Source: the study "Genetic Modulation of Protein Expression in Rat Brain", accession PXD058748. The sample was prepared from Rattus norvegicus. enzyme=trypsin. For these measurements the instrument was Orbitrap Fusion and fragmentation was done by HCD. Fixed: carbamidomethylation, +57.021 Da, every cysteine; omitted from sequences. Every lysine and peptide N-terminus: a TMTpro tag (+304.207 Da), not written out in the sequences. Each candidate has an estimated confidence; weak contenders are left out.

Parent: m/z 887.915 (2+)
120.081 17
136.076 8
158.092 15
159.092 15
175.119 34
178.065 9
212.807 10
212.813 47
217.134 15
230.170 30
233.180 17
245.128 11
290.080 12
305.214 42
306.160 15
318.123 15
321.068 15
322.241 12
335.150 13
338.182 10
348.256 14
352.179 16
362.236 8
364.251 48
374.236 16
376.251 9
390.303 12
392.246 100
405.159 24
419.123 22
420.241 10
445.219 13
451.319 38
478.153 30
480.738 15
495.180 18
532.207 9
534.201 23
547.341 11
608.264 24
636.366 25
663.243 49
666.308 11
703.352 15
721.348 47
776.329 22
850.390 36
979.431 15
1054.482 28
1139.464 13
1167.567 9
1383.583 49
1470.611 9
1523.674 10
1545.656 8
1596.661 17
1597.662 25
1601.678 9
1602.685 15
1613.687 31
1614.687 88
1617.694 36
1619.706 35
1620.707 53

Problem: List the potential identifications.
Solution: SPFCEEIICCR (99%)

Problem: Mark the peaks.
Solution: 120.081 is Imm-F | 158.092 is y(1)-NH3 | 175.119 is y(1) | 305.214 is intact tag | 318.123 is y(2)-NH3 | 335.150 is y(2) | 364.251 is a(1) | 392.246 is b(1) | 405.159 is internal-PFC | 419.123 is internal-CEE | 478.153 is y(3)-NH3 | 495.180 is y(3) | 532.207 is internal-CEEI | 534.201 is internal-PFCE | 608.264 is y(4) | 636.366 is b(3) | 663.243 is internal-PFCEE | 721.348 is y(5) | 776.329 is internal-PFCEEI | 850.390 is y(6) | 979.431 is y(7) | 1054.482 is b(6) | 1139.464 is y(8) | 1167.567 is b(7) | 1383.583 is y(10)

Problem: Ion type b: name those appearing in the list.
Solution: b1, b3, b6 and b7.

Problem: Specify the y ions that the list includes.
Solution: y1, y2, y3, y4, y5, y6, y7, y8 and y10.